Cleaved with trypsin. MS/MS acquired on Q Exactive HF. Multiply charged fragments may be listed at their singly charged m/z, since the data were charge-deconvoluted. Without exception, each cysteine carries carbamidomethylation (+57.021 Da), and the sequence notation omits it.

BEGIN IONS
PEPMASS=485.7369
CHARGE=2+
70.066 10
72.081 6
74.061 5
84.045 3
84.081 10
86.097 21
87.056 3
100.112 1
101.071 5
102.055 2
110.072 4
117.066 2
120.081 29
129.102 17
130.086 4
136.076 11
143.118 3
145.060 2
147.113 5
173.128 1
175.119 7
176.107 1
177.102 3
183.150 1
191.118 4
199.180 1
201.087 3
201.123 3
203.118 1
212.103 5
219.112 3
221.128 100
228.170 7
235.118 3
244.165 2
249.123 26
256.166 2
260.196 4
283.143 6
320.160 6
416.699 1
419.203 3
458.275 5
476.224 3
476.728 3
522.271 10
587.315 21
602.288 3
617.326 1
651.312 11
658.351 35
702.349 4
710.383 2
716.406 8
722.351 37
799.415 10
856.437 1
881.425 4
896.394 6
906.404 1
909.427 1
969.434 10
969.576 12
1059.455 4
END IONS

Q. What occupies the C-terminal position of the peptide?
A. That is arginine (R).

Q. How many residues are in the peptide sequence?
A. Length: 8 residues.

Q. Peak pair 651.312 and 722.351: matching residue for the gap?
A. Difference 71.039, in line with alanine (A) (residue mass 71.037).

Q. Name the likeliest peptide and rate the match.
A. TFAESIM(+15.99)R
Estimated confidence: good
Other candidates: none close

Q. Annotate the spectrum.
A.
74.061	a1
84.045	E-H2O immonium
86.097	L/I immonium
102.055	E immonium
120.081	F immonium
173.128	int(SI-CO)
175.119	y1
191.118	int(FA-CO)
201.087	int(AE)
201.123	int(SI)
219.112	int(FA)
221.128	a2
249.123	b2
320.160	b3
458.275	y4-CH4SO
476.728	precursor-H2O++
522.271	y4
587.315	y5-CH4SO
651.312	y5
658.351	y6-CH4SO
722.351	y6

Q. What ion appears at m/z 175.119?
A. The annotation at m/z 175.119 is y1, which stands for the last residue (R), charge 1+.

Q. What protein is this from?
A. V-type proton ATPase subunit C (VHA-C, Q9SDS7), residues 301 to 308 (not unique: other genes encoding it, 1).